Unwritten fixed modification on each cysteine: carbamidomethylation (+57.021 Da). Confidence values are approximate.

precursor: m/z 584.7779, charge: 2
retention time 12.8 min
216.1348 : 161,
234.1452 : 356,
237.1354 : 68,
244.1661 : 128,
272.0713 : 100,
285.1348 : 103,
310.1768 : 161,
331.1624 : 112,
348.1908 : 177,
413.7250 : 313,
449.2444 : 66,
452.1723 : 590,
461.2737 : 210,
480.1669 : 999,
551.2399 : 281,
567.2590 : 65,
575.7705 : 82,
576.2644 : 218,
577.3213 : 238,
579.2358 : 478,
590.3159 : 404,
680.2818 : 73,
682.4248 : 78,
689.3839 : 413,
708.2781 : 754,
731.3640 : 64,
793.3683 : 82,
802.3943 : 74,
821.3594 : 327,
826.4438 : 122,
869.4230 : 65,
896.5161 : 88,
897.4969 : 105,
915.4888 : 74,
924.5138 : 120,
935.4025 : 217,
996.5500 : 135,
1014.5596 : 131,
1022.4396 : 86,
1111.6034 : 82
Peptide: [Gln->pyro-Glu]-QCAHVELNSK (confidence 99%)
Elemental formula: C48H77N15O17S
Calculated mass: 1167.5343 Da
Mass error: +6.0 ppm
Share of listed intensity explained: 80%
Order not shown by the fragments: Q1-C2
Matched peaks:
y2-H2O: 216.1348
y2: 234.1452
int HV: 237.1354
b2: 272.0713
y3-NH3: 331.1624
y3: 348.1908
y7++: 413.7250
y8++: 449.2444
a4: 452.1723
y4: 461.2737
b4: 480.1669
a5: 551.2399
parent-H2O++: 575.7705
parent-NH3++: 576.2644
b5: 579.2358
y5: 590.3159
a6: 680.2818
y6: 689.3839
b6: 708.2781
a7: 793.3683
b7: 821.3594
y7: 826.4438
b8: 935.4025
b9: 1022.4396

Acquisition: The sample originates from Galleria mellonella. Recorded for this sample: material: saliva; time: larva; medium: beeswax. The proteins had been digested by trypsin. Analysis was carried out on Q Exactive HF.